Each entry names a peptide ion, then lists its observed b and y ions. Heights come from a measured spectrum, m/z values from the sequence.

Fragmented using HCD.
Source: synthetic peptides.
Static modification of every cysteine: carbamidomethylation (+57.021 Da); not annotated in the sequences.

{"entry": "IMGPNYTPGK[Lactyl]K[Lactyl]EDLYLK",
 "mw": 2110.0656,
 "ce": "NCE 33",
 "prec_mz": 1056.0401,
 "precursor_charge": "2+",
 "mz": [147.113,245.132,260.197,302.153,423.260,536.344,651.371,666.337,667.864,676.312,718.388,777.360,780.414,905.467,933.978,980.530,1180.646,1237.667,1334.720,1435.768,1598.831],
 "i": [0.090,0.026,0.088,0.025,0.063,0.076,0.069,0.014,0.108,0.029,0.015,0.031,0.075,0.018,0.014,0.122,0.045,0.102,1.000,0.228,0.059],
 "label": ["y1","b2","y2","b3","y3","y4","y5","b11(2+)","y10(2+)","b6","y11(2+)","b7","y6","y14(2+)","y15(2+)","y7","y8","y9","y10","y11","y12"]}

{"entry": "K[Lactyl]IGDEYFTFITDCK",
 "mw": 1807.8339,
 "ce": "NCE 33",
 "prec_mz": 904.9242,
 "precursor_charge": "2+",
 "mz": [147.113,314.207,371.229,442.713,486.256,523.218,615.298,636.302,778.362,783.371,925.430,1026.478,1173.546,1194.550,1495.641],
 "i": [0.286,1.000,0.422,0.017,0.454,0.024,0.211,0.030,0.065,0.013,0.050,0.045,0.058,0.015,0.213],
 "label": ["y1","b2","b3","y7(2+)","b4","y4","b5","y5","b6","y6","b7","b8","b9","y9","y12"]}

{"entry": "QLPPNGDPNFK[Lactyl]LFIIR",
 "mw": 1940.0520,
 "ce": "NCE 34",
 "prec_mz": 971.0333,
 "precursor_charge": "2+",
 "mz": [175.119,242.150,288.203,339.203,401.287,548.355,610.364,661.440,801.936,850.462,861.556,1008.624,1122.667,1219.720,1334.747,1391.768,1505.811,1602.864,1699.917],
 "i": [0.131,0.073,0.051,0.076,0.045,0.071,0.036,0.068,0.135,1.000,0.070,0.072,0.028,0.923,0.041,0.098,0.069,0.139,0.085],
 "label": ["y1","b2","y2","b3","y3","y4","y9(2+)","y5","y13(2+)","y14(2+)","y6","y7","y8","y9","y10","y11","y12","y13","y14"]}

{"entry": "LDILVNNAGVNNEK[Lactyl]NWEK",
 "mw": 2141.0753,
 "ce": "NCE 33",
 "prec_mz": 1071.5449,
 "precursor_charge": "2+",
 "mz": [147.113,229.118,276.155,342.202,455.286,462.235,576.278,776.394,853.478,905.436,1019.479,1133.522,1232.591,1289.612,1360.649,1474.692,1588.735],
 "i": [0.125,0.390,0.115,1.000,0.245,0.144,0.313,0.267,0.080,0.115,0.146,0.382,0.113,0.547,0.213,0.144,0.206],
 "label": ["y1","b2","y2","b3","b4","y3","y4","y5","b8","y6","y7","y8","y9","y10","y11","y12","y13"]}

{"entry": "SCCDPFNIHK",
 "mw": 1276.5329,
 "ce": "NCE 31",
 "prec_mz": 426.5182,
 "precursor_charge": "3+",
 "mz": [147.113,248.070,284.172,329.687,378.214,397.256,408.101,435.727,511.299,515.742,523.128,595.758,620.180,658.367,755.420,767.249,870.447],
 "i": [0.874,0.738,0.646,0.052,0.838,0.233,0.043,0.087,0.564,0.202,0.667,0.128,0.141,0.399,1.000,0.007,0.077],
 "label": ["y1","b2","y2","y5(2+)","y6(2+)","y3","b3","y7(2+)","y4","y8(2+)","b4","y9(2+)","b5","y5","y6","b6","y7"]}

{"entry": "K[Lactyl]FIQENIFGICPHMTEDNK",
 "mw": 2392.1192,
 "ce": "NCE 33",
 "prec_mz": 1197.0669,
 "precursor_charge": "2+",
 "mz": [261.156,348.192,376.183,461.276,505.225,589.334,606.273,718.377,737.313,832.420,874.372,945.504,971.425,1301.561],
 "i": [0.217,1.000,0.131,0.752,0.075,0.106,0.333,0.104,0.345,0.117,0.360,0.120,0.962,0.101],
 "label": ["y2","b2","y3","b3","y4","b4","y5","b5","y6","b6","y7","b7","y8","y11"]}

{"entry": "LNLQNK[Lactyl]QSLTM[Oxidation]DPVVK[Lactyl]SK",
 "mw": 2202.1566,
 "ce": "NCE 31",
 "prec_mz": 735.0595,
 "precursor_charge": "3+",
 "mz": [147.113,228.134,234.145,341.218,365.229,434.261,469.277,496.260,499.767,533.329,546.784,556.309,583.320,632.398,710.871,729.451,783.436,786.390,844.477,911.495,991.513,998.527,1092.561,1292.677],
 "i": [0.360,1.000,0.376,0.218,0.134,0.436,0.138,0.012,0.029,0.416,0.171,0.144,0.252,0.054,0.050,0.913,0.129,0.044,0.230,0.029,0.479,0.024,0.184,0.040],
 "label": ["y1","b2","y2","b3","y6(2+)","y3","b4","y8(2+)","b8(2+)","y4","y9(2+)","b9(2+)","b5","y5","y12(2+)","y6","b6","b13(2+)","y7","b7","y8","b8","y9","y11"]}

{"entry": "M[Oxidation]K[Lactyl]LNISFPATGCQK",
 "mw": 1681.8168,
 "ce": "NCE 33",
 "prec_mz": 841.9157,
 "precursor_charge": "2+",
 "mz": [147.113,275.171,348.159,461.243,492.223,575.286,688.370],
 "i": [0.126,0.055,1.000,0.547,0.148,0.170,0.105],
 "label": ["y1","y2","b2","b3","y4","b4","b5"]}

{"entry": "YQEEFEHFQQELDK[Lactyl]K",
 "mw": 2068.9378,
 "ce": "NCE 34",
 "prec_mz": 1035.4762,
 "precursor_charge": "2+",
 "mz": [147.113,292.129,347.229,421.172,462.256,550.214,575.340,704.383,826.325,832.441,862.365,889.915,960.500,963.384,1107.568,1110.453,1238.511,1244.627,1366.570,1373.670,1495.612,1608.697,1649.781,1723.724,1778.823],
 "i": [0.138,0.445,1.000,0.211,0.215,0.078,0.176,0.157,0.046,0.103,0.111,0.092,0.121,0.224,0.207,0.218,0.124,0.287,0.128,0.140,0.156,0.074,0.068,0.150,0.109],
 "label": ["y1","b2","y2","b3","y3","b4","y4","y5","b6","y6","b13(2+)","y13(2+)","y7","b7","y8","b8","b9","y9","b10","y10","b11","b12","y12","b13","y13"]}

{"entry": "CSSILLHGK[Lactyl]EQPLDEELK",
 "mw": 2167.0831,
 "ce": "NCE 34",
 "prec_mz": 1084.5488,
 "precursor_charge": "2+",
 "mz": [147.113,260.197,389.239,518.282,633.309,746.393,747.875,843.446,868.435,971.504,1100.547,1300.663,1357.685,1494.743,1607.828,1720.912],
 "i": [0.376,0.610,0.183,0.541,0.365,0.120,0.363,0.951,0.373,0.144,0.256,0.147,1.000,0.848,0.286,0.116],
 "label": ["y1","y2","y3","y4","y5","y6","y12(2+)","y7","b8","y8","y9","y10","y11","y12","y13","y14"]}

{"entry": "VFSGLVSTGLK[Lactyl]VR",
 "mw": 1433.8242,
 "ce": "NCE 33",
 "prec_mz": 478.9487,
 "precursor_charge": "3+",
 "mz": [175.119,237.655,247.144,274.187,294.197,322.708,334.176,373.232,391.198,474.303,504.282,587.388,603.350,644.409,690.382,745.457,832.489,931.557],
 "i": [0.235,0.034,0.152,0.233,0.042,0.034,0.029,0.034,0.055,0.634,0.221,0.301,0.034,1.000,0.011,0.354,0.574,0.113],
 "label": ["y1","y3(2+)","b2","y2","y4(2+)","y5(2+)","b3","y6(2+)","b4","y3","b5","y4","b6","y5","b7","y6","y7","y8"]}

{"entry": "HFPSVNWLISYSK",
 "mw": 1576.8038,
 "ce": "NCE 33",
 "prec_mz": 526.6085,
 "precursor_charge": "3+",
 "mz": [147.113,234.145,285.135,397.208,469.219,484.240,568.288,597.324,682.331,710.408,868.410,896.488],
 "i": [0.176,0.530,0.820,0.333,0.199,0.701,0.237,1.000,0.756,0.414,0.279,0.124],
 "label": ["y1","y2","b2","y3","b4","y4","b5","y5","b6","y6","b7","y7"]}